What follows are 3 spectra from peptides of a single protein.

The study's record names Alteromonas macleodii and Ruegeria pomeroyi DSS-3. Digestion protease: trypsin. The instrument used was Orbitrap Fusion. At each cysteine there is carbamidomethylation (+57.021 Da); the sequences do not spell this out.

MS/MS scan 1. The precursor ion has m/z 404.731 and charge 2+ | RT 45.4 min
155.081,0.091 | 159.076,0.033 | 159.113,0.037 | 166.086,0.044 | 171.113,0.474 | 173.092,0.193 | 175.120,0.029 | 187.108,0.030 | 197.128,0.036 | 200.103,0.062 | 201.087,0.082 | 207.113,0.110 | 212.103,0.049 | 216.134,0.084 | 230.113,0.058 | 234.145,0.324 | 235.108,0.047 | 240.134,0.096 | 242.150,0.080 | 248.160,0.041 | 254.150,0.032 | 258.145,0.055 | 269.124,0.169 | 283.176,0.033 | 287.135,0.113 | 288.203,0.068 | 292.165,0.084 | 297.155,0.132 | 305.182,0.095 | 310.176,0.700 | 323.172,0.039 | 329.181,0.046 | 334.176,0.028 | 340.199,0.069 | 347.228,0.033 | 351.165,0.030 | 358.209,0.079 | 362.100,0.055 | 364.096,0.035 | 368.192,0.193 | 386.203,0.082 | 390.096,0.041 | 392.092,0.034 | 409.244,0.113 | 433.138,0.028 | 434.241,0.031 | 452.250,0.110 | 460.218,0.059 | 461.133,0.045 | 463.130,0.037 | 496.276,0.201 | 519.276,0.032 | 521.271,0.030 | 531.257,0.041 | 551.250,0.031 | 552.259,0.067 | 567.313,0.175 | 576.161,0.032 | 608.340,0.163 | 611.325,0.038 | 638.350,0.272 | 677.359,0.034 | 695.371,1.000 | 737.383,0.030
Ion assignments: 310.18 y2 +YK, 409.24 y3 +V, 496.28 y4 +S, 567.31 y5 +A, 638.35 y6 +A, 695.37 y7 +G, 171.11 b2 +LG, 242.15 b3 +A, 292.17 y2-H2O, 677.36 y7-H2O, 159.08 int. AS, 159.11 int. SV-CO, 187.11 int. SV, 200.10 int. GAA, 212.10 int. AAS-H2O, 230.11 int. AAS, 240.13 int. ASV-H2O, 258.15 int. ASV, 287.14 int. GAAS, 329.18 int. AASV
Best candidate: LGAASVYK
How sure: high
Also possible: none
Further peaks fit a co-eluting peptide: AEGVFGTK, 2+, precursor 404.71. Ions: 201.09 b2, 248.16 y2, 305.18 y3, 452.25 y4, 608.34 y6, 737.38 y7

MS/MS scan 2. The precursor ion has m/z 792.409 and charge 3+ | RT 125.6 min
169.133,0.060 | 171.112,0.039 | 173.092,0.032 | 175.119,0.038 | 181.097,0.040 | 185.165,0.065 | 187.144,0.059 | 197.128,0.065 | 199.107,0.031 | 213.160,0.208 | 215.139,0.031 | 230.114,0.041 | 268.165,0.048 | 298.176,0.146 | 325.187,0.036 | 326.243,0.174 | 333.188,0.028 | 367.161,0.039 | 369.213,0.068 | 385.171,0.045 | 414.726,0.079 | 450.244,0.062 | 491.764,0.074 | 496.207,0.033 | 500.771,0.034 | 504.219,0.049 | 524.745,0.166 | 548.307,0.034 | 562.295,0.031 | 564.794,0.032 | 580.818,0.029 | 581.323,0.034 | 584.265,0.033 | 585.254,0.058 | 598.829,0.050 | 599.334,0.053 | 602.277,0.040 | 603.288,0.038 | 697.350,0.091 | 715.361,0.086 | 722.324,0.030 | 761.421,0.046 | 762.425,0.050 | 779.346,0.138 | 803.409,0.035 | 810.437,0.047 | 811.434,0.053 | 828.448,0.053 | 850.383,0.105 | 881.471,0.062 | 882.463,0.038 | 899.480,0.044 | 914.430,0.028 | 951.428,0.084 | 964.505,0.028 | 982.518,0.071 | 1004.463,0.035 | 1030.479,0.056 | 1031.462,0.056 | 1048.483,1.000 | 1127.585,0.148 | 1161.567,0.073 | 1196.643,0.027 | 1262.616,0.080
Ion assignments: 175.12 y1 +R, 333.19 y3 +SA, 562.30 y5 +TQ, 722.32 y6 +C, 779.35 y7 +G, 850.38 y8 +A, 951.43 y9 +T, 1048.48 y10 +P, 524.75 y10^2, 1161.57 y11 +L, 1262.62 y12 +T, 230.11 b2 +QT, 602.28 b6, 715.36 b7 +L, 828.45 b8 +L, 899.48 b9 +A, 1030.48 y10-H2O, 1031.46 y10-NH3, 385.17 b4-NH3, 584.27 b6-H2O, 585.25 b6-NH3, 697.35 b7-H2O, 810.44 b8-H2O, 881.47 b9-H2O, 882.46 b9-NH3, 982.52 b10-H2O, 1196.64 b12-H2O, 171.11 int. PT-CO, 173.09 int. TA, 181.10 int. PT-H2O, 187.14 int. TL-CO, 197.13 int. TL-H2O, 199.11 int. PT, 215.14 int. TL
Best candidate: QTATEALLATLTLPTAGCTQSAR
How sure: high
Also possible: none

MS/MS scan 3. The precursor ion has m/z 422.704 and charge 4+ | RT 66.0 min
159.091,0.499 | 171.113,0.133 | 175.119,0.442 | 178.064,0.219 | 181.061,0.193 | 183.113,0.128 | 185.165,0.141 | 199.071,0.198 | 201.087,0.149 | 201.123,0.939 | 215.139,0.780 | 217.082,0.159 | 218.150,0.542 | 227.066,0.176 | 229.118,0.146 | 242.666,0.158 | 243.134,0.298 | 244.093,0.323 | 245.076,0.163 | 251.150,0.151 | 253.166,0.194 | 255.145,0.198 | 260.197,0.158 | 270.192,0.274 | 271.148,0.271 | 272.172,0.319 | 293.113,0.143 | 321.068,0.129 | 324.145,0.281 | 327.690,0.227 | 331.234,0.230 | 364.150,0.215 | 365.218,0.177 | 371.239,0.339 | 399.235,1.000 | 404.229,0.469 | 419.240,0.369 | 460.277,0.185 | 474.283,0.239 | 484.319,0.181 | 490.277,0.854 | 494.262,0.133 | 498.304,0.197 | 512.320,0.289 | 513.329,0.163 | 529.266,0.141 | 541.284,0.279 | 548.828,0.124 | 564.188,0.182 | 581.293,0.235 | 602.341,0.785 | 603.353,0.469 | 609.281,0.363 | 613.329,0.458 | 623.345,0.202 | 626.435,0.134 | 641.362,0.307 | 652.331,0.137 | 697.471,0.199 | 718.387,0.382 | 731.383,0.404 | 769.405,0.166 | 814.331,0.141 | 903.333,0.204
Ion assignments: 218.15 y2 +AK, 404.23 y3 +W, 541.28 y4 +H, 271.15 y4^2, 327.69 y5^2 +I, 769.41 y6 +D, 529.27 y8^2 +CK, 609.28 y9^2 +C, 243.13 b2 +IE, 201.12 y2-NH3, 215.14 a2, 564.19 int. CCKD, 159.09 Imm-W
Best candidate: IEDICCKDIHWAK
How sure: high
Also possible: none
Further peaks fit a co-eluting peptide: LRELEYEALK, 3+, precursor 421.90. Ions: 260.20 y2, 270.19 b2, 331.23 y3, 399.24 b3, 460.28 y4, 512.32 b4, 641.36 b5

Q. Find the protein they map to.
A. FeS assembly protein SufD (SPO2017, Q5LRV6, Ruegeria pomeroyi).

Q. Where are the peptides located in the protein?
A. QTATEALLATLTLPTAGCTQSAR (8-30), IEDICCKDIHWAK (110-122), LGAASVYK (239-246).

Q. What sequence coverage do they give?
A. They cover 10% of the protein, 44 of its 426 residues.